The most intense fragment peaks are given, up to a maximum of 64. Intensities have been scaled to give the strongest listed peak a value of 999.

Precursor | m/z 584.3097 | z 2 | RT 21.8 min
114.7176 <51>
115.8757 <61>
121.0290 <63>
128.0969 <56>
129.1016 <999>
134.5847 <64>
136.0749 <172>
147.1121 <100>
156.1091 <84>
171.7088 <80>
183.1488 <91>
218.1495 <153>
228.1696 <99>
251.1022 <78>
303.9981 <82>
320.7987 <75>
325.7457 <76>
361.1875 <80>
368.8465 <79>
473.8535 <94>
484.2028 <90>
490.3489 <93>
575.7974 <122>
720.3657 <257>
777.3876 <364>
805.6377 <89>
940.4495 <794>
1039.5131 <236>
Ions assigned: y1-H2O (129.1016), y9 (940.4495), y8 (777.3876), y7 (720.3657), y10 (1039.5131), imm. Y (136.0749), y2 (218.1495), precursor-NH3++ (575.7974), y1 (147.1121), b2 (228.1696)
Possible sequences:
  KVYGPGNAYAK, 0.99
Mods: none
Error: -3.0 ppm
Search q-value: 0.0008
From protein: Outer membrane protein beta-barrel domain-containing protein (Fjoh_1517, A5FJR6)
Specificity: one end was not made by the enzyme

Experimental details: Taxonomy: Flavobacterium johnsoniae UW101. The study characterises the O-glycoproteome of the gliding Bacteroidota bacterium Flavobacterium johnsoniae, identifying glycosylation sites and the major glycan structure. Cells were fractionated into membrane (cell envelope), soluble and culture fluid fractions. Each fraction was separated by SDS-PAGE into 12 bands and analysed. Digest: trypsin. Spectra were acquired on Orbitrap Fusion Lumos.